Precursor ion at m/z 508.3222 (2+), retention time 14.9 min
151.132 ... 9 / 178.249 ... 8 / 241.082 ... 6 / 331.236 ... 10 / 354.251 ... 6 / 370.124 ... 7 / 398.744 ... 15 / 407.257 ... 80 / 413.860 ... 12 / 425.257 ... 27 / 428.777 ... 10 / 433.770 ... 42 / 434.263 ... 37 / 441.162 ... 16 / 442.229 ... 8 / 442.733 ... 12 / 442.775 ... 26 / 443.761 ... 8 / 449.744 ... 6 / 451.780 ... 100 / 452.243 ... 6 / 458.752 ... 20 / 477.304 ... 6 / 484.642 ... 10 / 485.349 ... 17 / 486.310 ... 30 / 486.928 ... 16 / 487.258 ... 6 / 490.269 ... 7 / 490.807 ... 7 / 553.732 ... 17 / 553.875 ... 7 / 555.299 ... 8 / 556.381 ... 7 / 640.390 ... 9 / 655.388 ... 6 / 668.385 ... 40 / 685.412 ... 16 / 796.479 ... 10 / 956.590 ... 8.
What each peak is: 331.236 = y3, 685.412 = b6, 407.257 = b7^2, 442.775 = b8^2, 555.299 = b5-17, 668.385 = b6-17, 796.479 = b7-17, 398.744 = b7-17^2, 433.770 = b8-18^2, 434.263 = b8-17^2
Ranked matches:
1. RRTSAIKAL [0.75]
2. RRVVSSKAI [0.15]
More than one sequence is compatible with the scan.

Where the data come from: Sample origin: Homo sapiens. No protease was added before measurement. Dissociation method: CID.